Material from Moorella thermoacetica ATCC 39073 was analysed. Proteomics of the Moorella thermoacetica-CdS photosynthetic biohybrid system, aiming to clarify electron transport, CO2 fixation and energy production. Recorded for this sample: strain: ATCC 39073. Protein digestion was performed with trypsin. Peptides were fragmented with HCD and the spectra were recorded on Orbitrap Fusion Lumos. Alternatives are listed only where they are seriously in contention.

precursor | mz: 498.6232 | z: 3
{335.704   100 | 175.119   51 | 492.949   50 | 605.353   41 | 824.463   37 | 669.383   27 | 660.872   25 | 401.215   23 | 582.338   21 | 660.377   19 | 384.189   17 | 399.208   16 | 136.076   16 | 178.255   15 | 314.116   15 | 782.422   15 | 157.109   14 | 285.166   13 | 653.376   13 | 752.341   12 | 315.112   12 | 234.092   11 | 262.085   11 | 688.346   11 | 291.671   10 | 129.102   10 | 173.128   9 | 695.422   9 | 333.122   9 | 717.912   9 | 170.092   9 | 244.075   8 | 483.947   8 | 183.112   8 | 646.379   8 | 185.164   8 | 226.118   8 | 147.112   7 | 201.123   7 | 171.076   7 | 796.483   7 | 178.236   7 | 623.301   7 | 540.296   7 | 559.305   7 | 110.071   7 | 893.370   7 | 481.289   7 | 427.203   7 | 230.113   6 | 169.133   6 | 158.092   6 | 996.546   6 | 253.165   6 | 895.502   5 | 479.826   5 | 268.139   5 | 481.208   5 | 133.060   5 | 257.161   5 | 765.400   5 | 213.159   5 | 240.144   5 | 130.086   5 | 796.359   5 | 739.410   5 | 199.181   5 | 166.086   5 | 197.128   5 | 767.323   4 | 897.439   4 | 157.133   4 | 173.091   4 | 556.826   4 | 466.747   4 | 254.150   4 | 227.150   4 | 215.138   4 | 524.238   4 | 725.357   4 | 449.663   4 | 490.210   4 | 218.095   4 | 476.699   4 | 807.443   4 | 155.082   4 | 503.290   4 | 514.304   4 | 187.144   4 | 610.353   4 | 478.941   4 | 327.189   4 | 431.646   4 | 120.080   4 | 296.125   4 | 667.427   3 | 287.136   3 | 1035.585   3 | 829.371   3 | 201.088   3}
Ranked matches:
* RQPVTIELRPER (99%)
PTMs: none | Elemental formula: C64H112N22O19 | Theoretical neutral mass: 1492.8474 Da | Precursor error: +0.2 ppm | Explained intensity: 58% | Bonds covered: 9 of 11 | Order not shown by the fragments: L8-R9, P10-E11
Peak annotations: 335.704: y5^2+, 175.119: y1, 492.949: prec-NH3^3+, 605.353: y10^2+, 824.463: b7, 669.383: y11^2+, 660.872: y11-NH3^2+, 401.215: y3, 582.338: b5, 660.377: b11^2+, 384.189: y3-NH3, 782.422: y6-NH3, 157.109: y1-H2O, 285.166: b2, 653.376: y5-NH3, 291.671: b5^2+, 173.128: internal VT-CO, 695.422: b6, 183.112: internal VT-H2O, 226.118: internal QP, 201.123: internal VT, 481.289: b4, 169.133: internal PV-CO, 158.092: y1-NH3, 996.546: y8-NH3, 895.502: y7-NH3, 268.139: b2-NH3, 197.128: internal PV, 556.826: y9^2+, 215.138: internal TI, 807.443: b7-NH3, 187.144: internal TI-CO, 327.189: y5-NH3^2+, 667.427: a6, 287.136: y2-NH3